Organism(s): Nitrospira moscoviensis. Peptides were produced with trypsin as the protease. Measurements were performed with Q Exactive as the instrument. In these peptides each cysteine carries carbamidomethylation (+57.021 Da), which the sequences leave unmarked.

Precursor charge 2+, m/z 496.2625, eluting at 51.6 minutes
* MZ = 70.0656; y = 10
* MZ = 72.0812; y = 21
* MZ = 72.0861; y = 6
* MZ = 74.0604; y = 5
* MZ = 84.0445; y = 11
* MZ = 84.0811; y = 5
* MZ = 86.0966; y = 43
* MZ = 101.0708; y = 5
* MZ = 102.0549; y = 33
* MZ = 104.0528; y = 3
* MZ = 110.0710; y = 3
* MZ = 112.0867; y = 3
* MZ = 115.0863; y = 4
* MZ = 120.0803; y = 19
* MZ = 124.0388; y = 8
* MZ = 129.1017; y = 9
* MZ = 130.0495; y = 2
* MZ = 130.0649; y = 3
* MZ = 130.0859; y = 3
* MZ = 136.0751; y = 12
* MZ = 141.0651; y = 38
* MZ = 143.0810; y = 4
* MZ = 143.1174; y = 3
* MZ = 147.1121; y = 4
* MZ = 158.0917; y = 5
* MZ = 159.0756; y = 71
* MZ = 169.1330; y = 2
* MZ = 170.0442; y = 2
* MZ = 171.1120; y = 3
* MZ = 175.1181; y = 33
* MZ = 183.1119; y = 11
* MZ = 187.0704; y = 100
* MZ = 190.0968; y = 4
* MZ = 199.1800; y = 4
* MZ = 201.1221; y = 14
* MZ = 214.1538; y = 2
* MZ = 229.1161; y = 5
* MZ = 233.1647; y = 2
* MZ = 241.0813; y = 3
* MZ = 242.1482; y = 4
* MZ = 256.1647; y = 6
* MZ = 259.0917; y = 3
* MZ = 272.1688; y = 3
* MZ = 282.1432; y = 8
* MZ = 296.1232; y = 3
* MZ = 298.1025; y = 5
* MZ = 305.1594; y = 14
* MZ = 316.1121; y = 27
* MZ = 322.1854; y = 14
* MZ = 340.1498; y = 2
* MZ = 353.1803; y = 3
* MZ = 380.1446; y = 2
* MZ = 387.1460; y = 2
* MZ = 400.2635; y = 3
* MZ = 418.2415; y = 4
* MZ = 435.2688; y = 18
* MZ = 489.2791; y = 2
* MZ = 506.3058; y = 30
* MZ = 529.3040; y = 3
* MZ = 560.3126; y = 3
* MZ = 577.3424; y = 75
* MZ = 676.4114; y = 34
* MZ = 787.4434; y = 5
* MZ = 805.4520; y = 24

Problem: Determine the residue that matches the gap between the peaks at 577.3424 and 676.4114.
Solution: The observed gap, 99.0690, agrees with the residue mass of valine (V), 99.0684.

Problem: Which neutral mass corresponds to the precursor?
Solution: Using (m/z − 1.00728) × 2, the mass is 990.510 Da.

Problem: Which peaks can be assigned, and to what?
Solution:
m/z 175.1181: y1 +R
m/z 322.1854: y2 +F
m/z 435.2688: y3 +L
m/z 506.3058: y4 +A
m/z 577.3424: y5 +A
m/z 676.4114: y6 +V
m/z 805.4520: y7 +E
m/z 187.0704: b2 +GE
m/z 316.1121: b3 +E
m/z 158.0917: y1-NH3
m/z 305.1594: y2-NH3
m/z 418.2415: y3-NH3
m/z 489.2791: y4-NH3
m/z 560.3126: y5-NH3
m/z 787.4434: y7-H2O
m/z 298.1025: b3-H2O
m/z 159.0756: a2
m/z 115.0863: int. AA-CO
m/z 143.0810: int. AA
m/z 143.1174: int. VA-CO
m/z 171.1120: int. VA
m/z 201.1221: int. EV-CO
m/z 229.1161: int. EV
m/z 241.0813: int. EE-H2O
m/z 242.1482: int. VAA
m/z 256.1647: int. AAL
m/z 259.0917: int. EE
m/z 72.0812: immonium V
m/z 84.0445: immonium E-H2O
m/z 86.0966: immonium L/I
m/z 102.0549: immonium E
m/z 112.0867: immonium R-NH3
m/z 120.0803: immonium F

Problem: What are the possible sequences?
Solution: GEEVAALFR - almost certain, 99%

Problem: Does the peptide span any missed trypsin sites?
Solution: No missed sites.

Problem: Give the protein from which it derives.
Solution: 3-isopropylmalate dehydratase small subunit (leuD, A0A0K2GJQ3), residues 123 to 131.

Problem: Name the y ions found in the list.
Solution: y1, y2, y3, y4, y5, y6 and y7.